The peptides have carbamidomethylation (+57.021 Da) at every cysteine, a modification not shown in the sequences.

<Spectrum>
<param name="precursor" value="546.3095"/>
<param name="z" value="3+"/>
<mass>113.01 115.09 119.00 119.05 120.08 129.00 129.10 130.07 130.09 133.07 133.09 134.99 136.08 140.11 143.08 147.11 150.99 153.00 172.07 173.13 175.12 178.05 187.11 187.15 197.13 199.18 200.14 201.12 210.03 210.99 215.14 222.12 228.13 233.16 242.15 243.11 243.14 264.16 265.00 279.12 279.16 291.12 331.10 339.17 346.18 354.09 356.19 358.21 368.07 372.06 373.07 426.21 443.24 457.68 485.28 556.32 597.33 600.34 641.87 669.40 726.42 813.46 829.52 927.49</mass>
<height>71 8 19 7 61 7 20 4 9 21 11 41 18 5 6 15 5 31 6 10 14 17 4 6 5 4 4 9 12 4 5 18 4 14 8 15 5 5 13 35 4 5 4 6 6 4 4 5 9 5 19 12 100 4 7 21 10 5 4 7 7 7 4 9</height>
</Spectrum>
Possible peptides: {"NGALQILNSGIIPGNR": "almost certain, 99%"}
PTMs: none | Elemental formula: C70H121N23O22 | Mass error: +0.6 ppm | Matched intensity: 30% | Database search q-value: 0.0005 | Neutral mass: 1635.907 Da | Termini: one end was not made by the enzyme | Order not fixed by the main ion series: N1-G2, Q5-I6, G14-N15
Matched peaks:
  175.12 y1
  346.18 y3
  443.24 y4
  222.12 y4(2+)
  556.32 y5
  669.40 y6
  726.42 y7
  813.46 y8
  927.49 y9
  172.07 b2
  243.11 b3
  356.19 b4
  597.33 b6
  426.21 y4-NH3
  339.17 b4-NH3
  242.15 GAL internal

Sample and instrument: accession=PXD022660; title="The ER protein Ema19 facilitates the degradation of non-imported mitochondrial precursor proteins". The study's record names Chlamydomonas reinhardtii and Saccharomyces cerevisiae. Sample details: material: cell lysate; medium: full medium with 2% glucose; extract: GFP-Trap co-immunoprecipitation, on-bead tryptic digest. Digestion protease: trypsin. The instrument used was Q Exactive HF. Fragments with a clear isotope pattern were recalculated as singly charged ions.